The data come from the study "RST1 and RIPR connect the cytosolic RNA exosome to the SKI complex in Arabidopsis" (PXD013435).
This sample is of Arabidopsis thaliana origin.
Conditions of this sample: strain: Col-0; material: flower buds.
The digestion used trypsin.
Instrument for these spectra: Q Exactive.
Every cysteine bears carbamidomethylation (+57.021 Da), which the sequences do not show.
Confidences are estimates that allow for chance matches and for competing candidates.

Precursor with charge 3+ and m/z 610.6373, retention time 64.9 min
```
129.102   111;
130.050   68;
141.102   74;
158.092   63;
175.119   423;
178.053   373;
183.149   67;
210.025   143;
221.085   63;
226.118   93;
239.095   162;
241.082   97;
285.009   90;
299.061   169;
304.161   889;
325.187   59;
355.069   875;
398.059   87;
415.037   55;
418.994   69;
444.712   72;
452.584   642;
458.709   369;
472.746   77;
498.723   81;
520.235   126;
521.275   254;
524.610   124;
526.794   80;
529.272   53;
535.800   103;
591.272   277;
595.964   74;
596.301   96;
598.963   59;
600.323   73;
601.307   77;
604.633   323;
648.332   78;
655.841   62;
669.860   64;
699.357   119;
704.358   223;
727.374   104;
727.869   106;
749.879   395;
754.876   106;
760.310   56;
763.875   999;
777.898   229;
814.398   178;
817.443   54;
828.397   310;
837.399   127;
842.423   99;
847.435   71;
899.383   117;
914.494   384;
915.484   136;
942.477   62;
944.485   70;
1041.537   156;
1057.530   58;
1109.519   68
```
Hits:
- (ac)-SETDRERPLLASEER [99%]
Mods: acetylation on the N-terminus
Cleavages seen: 12 of 14
Precursor neutral mass: 1828.890 Da
Fragment matches:
130.050: b1
158.092: y1-NH3
175.119: y1
241.082: b2-H2O
304.161: y2
458.709: b7++
498.723: b8-NH3++
520.235: y4
524.610: y13+++
526.794: y9-H2O++
535.800: y9++
591.272: y5
600.323: y10++
604.633: parent-H2O+++
655.841: b11++
669.860: y11-NH3++
699.357: b12++
704.358: y6
727.374: y12-NH3++
727.869: y12-NH3++ isotope
754.876: b13-H2O++
760.310: b6
763.875: b13++
777.898: y13-NH3++
817.443: y7
828.397: b14++
842.423: y14-NH3++
899.383: b7-NH3
914.494: y8
1109.519: b9-NH3